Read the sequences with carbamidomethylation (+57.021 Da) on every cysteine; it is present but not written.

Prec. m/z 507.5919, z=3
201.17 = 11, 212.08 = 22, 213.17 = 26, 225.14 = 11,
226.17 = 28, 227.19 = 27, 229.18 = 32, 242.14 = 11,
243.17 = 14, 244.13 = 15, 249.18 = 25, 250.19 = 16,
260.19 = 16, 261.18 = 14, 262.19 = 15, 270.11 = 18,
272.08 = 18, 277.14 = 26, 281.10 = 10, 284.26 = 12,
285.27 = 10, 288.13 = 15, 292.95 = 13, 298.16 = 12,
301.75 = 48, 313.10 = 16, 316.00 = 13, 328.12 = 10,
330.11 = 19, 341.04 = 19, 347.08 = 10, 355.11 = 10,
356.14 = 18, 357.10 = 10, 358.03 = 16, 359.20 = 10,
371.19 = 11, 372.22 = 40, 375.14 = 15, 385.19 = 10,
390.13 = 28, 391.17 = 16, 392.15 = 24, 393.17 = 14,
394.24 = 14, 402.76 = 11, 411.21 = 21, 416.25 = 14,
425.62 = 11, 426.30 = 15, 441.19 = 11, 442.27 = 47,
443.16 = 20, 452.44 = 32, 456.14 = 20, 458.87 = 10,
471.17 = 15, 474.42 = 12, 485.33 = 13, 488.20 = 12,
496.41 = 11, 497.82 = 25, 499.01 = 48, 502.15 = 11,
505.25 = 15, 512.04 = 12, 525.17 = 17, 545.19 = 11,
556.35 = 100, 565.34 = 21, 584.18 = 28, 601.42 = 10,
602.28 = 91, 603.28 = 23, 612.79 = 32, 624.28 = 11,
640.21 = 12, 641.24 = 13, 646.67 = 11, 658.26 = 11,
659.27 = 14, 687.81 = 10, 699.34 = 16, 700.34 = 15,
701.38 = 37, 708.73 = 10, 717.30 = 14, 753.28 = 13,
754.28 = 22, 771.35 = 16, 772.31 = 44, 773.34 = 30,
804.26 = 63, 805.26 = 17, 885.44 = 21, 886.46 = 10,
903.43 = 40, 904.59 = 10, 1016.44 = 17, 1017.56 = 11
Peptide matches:
  NNYLLVSDPDKDK, probability 99%
Modified residues: none
Formula: C66H105N17O24
Theoretical neutral mass: 1519.7518 Da
Source protein: SPbeta prophage-derived sublancin-168-processing and transport ATP-binding protein SunT (sunT, P68579)
Residues: 106-118
Residues whose order the peaks leave open: V6-D8, P9-D10
Ions assigned:
y2: 262.19
y3: 390.13
y5: 602.28
y8: 903.43
y8++: 452.44
y10++: 565.34
b2: 229.18
b3: 392.15
b12++: 687.81
y5++ or y8+++: 301.75
y7++ or b7++: 402.76
b4-NH3 or y4-NH3: 488.20
y4 or b4: 505.25
y6 or b6: 717.30
y7 or b7: 804.26
b9 or y9: 1016.44
y5 M+1: 603.28
y8 M+1: 904.59

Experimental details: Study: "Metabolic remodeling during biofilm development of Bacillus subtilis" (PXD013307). Species: Bacillus subtilis subsp. subtilis NCIB 3610 = ATCC 6051 = DSM 10. Conditions of this sample: strain: NCIB 3610; material: pellicle biofilm cells; time: 32 h. Proteolysis was carried out with trypsin. Fragmentation technique: HCD. MS2 resolution: low (0.5 m/z tolerance).